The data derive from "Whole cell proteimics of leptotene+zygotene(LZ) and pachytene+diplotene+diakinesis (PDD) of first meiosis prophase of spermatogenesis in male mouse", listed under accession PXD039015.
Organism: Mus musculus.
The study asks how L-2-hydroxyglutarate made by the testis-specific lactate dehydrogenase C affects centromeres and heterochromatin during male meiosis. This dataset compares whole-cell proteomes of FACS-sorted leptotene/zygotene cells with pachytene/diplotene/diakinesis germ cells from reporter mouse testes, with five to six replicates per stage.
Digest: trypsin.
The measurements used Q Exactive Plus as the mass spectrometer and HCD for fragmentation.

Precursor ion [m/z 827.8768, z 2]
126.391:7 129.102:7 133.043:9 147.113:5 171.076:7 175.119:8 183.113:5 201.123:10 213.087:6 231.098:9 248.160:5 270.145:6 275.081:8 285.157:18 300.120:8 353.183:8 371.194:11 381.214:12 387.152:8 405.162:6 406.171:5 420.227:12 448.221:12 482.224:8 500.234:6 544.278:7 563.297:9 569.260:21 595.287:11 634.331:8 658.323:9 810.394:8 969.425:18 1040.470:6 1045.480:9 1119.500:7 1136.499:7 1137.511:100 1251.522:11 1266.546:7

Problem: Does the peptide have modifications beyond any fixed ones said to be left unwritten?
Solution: No, there is none to report.

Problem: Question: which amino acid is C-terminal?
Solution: Lysine, symbol K.

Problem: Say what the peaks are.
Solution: 147.113 = y1; 248.160 = y2; 595.287 = y5; 969.425 = y9; 1040.470 = y10; 1137.511 = y11; 569.260 = y11^2; 1266.546 = y12; 201.123 = b2; 129.102 = y1-H2O; 1119.500 = y11-H2O; 183.113 = b2-H2O; 270.145 = b3-H2O; 371.194 = b4-H2O; 500.234 = b5-H2O; 213.087 = int(TE-H2O); 231.098 = int(TE); 405.162 = int(SSTE)

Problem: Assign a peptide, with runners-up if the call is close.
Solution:
* LSSTEPAGSTESEMTK [90%]

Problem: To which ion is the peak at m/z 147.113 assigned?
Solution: It is y1 at m/z 147.113: the last residue (K), charge 1+.

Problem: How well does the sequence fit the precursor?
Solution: The error is -0.8 ppm relative to the theoretical m/z of 827.8774.